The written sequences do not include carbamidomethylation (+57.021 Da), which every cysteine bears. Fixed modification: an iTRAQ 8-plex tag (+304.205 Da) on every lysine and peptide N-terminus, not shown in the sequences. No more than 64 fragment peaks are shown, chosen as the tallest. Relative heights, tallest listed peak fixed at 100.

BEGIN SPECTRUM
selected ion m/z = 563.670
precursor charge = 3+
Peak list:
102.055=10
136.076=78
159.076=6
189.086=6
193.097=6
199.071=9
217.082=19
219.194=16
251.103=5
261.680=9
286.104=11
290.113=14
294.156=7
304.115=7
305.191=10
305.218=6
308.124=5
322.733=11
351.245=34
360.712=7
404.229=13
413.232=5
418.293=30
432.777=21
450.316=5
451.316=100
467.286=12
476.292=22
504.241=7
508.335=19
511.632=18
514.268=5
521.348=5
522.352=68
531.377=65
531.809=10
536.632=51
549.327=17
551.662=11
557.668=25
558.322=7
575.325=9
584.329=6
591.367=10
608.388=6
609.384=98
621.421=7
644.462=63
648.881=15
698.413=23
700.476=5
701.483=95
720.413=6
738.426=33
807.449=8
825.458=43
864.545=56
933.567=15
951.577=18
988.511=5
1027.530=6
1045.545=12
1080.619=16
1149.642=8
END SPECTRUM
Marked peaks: 451.316 (y1), 522.352 (y2), 261.680 (y2 2+), 609.384 (y3), 738.426 (y4), 825.458 (y5), 413.232 (y5 2+), 988.511 (y6), 1045.545 (y7), 418.293 (b1), 531.377 (b2), 644.462 (b3), 701.483 (b4), 864.545 (b5), 951.577 (b6), 1080.619 (b7), 720.413 (y4-H2O), 360.712 (y4-H2O 2+), 807.449 (y5-H2O), 404.229 (y5-H2O 2+), 1027.530 (y7-H2O), 514.268 (y7-H2O 2+), 933.567 (b6-H2O), 1149.642 (b8-H2O), 557.668 (prec-H2O 3+), 159.076 (int. SA), 189.086 (int. SE-CO), 199.071 (int. SE-H2O), 217.082 (int. SE), 251.103 (int. YS), 286.104 (int. SES-H2O), 290.113 (int. GYS-H2O), 304.115 (int. SES), 308.124 (int. GYS), 102.055 (immonium E), 136.076 (immonium Y)
Suggested sequence: ILIGYSESAK
Estimated confidence: 0.99
Calculated mass: 1687.9970 Da
Share of listed intensity explained: 72%
Cleavages seen: 9 of 9
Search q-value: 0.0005
Residues the ladder does not order: none

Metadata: Source organism: Phaeodactylum tricornutum. Recorded for this sample: material: cells. Protease for the digest: trypsin. Acquisition was done on LTQ Orbitrap Velos.